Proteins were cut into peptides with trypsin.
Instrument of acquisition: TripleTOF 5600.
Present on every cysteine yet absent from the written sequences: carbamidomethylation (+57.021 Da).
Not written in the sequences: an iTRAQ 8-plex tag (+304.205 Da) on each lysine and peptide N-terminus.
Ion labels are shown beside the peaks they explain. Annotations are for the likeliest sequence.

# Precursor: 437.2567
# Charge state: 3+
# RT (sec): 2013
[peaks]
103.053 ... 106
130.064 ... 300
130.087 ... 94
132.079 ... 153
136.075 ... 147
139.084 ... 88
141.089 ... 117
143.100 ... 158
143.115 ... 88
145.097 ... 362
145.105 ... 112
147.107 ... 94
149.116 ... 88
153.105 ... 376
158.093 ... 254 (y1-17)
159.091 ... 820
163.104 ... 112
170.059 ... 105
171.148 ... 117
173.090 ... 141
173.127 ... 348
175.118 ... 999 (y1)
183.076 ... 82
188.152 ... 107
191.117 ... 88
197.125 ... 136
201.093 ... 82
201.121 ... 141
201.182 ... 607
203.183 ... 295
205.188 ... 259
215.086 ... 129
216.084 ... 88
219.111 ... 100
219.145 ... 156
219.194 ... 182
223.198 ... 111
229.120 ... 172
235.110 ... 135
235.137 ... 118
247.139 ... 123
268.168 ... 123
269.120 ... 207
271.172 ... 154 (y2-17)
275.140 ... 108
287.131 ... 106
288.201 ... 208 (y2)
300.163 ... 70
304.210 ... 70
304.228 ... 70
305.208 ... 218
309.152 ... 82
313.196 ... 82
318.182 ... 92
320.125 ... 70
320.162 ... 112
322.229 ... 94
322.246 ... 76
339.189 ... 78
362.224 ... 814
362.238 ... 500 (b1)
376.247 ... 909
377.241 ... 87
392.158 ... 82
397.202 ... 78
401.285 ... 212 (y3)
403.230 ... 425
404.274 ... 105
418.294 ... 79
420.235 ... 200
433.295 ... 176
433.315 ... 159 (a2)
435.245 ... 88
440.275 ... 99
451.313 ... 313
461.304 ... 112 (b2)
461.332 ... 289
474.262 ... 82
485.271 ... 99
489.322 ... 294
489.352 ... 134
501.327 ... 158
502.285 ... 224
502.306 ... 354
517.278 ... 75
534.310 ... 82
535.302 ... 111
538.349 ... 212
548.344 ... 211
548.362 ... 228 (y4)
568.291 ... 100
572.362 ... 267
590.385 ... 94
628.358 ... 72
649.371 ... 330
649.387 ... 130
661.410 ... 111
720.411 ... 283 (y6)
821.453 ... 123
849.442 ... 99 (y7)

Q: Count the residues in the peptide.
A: It has 9 residues.

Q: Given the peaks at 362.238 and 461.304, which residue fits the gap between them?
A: Subtraction gives 99.066, which matches the residue mass of valine (V) (99.068).

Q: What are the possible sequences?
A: GVEGDFLIR (90%)

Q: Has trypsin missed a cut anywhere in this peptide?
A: No, none.

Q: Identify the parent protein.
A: Cytoplasmic protein (NCK2, A0ABI7W3V6), residues 303 to 311.